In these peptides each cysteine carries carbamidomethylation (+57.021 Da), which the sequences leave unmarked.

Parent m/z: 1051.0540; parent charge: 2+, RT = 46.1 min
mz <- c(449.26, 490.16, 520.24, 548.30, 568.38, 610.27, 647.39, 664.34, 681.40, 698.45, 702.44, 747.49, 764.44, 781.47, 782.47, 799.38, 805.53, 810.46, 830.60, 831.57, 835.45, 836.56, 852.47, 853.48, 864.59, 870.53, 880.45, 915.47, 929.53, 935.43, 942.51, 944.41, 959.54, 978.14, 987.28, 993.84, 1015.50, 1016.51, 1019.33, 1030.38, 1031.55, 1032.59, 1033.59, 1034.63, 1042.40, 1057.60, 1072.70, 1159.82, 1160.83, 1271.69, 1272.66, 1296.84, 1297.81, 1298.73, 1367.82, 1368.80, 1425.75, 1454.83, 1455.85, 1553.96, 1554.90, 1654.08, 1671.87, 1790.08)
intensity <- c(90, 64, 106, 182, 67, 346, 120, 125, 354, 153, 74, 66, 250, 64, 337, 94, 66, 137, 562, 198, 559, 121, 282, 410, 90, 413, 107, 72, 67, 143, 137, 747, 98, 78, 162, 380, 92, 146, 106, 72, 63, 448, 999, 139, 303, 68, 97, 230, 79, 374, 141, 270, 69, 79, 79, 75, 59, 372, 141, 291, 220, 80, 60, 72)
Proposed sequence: DVPHVVSAHSLEPFRPWK
Confidence: firm
Runners-up: none close
Chemical formula: C98H145N27O25
Calculated mass: 2100.0905 Da
Precursor mass error: +1.4 ppm
Share of listed intensity explained: 45%
Precursor neutral mass: 2100.093 Da
Identified fragments: 944.41: y16(2+), 830.60: y6, 993.84: y17(2+), 1271.69: b12, 1454.83: y12, 1042.40: prec-H2O(2+), 1553.96: y13, 1296.84: y10, 1159.82: y9, 1554.90: y13 iso1, 831.57: y6 iso1, 548.30: b5, 1272.66: b12 iso1, 1455.85: y12 iso1, 942.51: b9, 647.39: b6, 959.54: y7, 1072.70: y8, 449.26: b4, 1654.08: b15-H2O, 1367.82: y11, 1160.83: y9 iso1, 978.14: b17(2+), 1368.80: b13, 1790.08: y15, 1297.81: y10 iso1, 568.38: y4-H2O, 805.53: b8, 1671.87: b15

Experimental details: The material is from Cutibacterium granulosum DSM 20700. Digest: trypsin. Mass spectrometer: Orbitrap Fusion Lumos. Fragmentation method: CID. The fragment scans are low resolution (about ±0.5 m/z).